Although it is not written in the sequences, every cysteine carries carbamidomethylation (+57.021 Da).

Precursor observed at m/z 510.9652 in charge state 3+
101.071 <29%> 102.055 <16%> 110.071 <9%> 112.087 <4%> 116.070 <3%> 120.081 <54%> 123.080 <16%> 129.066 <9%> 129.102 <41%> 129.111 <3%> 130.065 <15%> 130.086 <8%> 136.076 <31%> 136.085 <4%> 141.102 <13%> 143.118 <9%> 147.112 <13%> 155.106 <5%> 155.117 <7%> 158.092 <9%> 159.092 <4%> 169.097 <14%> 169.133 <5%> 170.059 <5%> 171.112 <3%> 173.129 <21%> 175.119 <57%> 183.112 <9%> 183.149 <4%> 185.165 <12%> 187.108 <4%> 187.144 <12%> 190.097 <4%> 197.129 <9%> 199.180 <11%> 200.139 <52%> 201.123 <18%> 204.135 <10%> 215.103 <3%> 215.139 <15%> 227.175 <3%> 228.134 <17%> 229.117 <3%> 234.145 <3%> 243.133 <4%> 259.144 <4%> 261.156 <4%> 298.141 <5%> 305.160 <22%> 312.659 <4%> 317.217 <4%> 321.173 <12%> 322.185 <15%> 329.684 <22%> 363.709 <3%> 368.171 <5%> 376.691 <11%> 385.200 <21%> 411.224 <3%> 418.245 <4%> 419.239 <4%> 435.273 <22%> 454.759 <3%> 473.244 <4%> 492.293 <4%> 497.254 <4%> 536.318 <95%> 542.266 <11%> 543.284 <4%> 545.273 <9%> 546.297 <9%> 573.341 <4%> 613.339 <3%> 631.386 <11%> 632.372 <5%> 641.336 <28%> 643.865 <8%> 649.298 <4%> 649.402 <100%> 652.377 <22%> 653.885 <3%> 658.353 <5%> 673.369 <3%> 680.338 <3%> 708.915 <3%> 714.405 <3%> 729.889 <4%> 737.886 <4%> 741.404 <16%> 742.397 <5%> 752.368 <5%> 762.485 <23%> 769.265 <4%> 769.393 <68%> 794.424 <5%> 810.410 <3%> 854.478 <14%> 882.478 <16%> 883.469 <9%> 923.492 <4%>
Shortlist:
1. NIREQQILTLFR	99%
Mods: none | Elemental formula: C68H115N21O19 | Mass error: +3.9 ppm | Cleavages seen: 9 of 11 | Species: Homo sapiens | Neutral mass: 1529.874 Da
What each peak is: 101.071 = imm Q, 102.055 = imm E, 112.087 = imm R-NH3, 120.081 = imm F, 158.092 = y1-NH3, 175.119 = y1, 187.144 = internal LT-CO, 197.129 = internal LT-H2O, 199.180 = internal IL-CO, 200.139 = a2, 215.139 = internal LT, 227.175 = internal IL, 228.134 = b2, 305.160 = y2-NH3, 312.659 = b5-NH3^2, 321.173 = b5^2, 322.185 = y2, 376.691 = b6-NH3^2, 385.200 = b6^2, 418.245 = y3-NH3, 435.273 = y3, 536.318 = y4, 542.266 = internal REQQ, 613.339 = a5, 631.386 = y5-H2O, 632.372 = y5-NH3, 641.336 = b5, 643.865 = y10-NH3^2, 649.402 = y5, 652.377 = y10^2, 708.915 = y11^2, 741.404 = a6, 752.368 = b6-NH3, 762.485 = y6, 769.393 = b6, 854.478 = a7, 882.478 = b7

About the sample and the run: Species sampled: Homo sapiens. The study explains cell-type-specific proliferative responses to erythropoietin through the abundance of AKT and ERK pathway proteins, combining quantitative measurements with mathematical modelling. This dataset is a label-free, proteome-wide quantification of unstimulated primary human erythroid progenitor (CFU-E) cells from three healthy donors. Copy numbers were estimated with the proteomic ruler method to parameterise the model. The sample: strain: primary erythroid progenitor (CFU-E) cells; material: whole cell lysate; clinical group: healthy donor; treatment: unstimulated, growth factor deprived; method: label-free LC-MS/MS, Q Exactive. Proteins were digested with trypsin. Tandem mass spectra were obtained by HCD.